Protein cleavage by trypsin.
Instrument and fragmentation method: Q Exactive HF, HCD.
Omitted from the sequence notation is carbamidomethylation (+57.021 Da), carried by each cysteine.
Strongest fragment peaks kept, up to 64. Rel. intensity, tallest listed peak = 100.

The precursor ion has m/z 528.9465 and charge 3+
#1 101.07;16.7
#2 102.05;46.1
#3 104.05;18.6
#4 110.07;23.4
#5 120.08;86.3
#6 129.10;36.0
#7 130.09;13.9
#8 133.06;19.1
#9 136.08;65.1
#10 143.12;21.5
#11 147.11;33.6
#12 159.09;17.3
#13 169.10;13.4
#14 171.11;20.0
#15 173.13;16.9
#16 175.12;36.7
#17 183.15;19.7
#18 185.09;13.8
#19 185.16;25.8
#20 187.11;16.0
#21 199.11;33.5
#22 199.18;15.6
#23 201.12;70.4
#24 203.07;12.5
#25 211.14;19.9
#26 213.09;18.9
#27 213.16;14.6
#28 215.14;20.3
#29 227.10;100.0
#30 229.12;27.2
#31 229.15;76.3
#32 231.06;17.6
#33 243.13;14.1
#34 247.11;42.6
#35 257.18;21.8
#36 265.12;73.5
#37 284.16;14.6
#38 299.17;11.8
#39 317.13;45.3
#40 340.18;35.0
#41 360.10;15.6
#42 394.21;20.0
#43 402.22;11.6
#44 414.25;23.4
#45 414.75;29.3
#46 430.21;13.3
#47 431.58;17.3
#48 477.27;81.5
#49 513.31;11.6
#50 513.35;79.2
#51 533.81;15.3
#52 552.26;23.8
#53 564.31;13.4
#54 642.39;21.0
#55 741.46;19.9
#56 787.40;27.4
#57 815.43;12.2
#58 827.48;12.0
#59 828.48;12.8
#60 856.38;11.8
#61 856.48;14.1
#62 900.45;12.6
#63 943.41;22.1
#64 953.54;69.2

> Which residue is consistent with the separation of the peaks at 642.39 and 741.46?
The interval measures 99.07 and matches valine (V), residue mass 99.07.

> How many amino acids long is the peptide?
Residues: 13.

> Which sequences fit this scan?
1. EYPELPDVEPLKR (99%)

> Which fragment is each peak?
y(8)++ 477.27 | y(4) 513.35 | a(2) 265.12 | y(8) 953.54 | immonium Y 136.08 | a(1) 102.05 | y(1) 175.12 | int PEL 340.18 | int PELPD 552.26 | y(4)++ 257.18 | y(5) 642.39 | y(6) 741.46 | y(11)+++ 431.58 | y(9)++ 533.81 | y(7) 856.48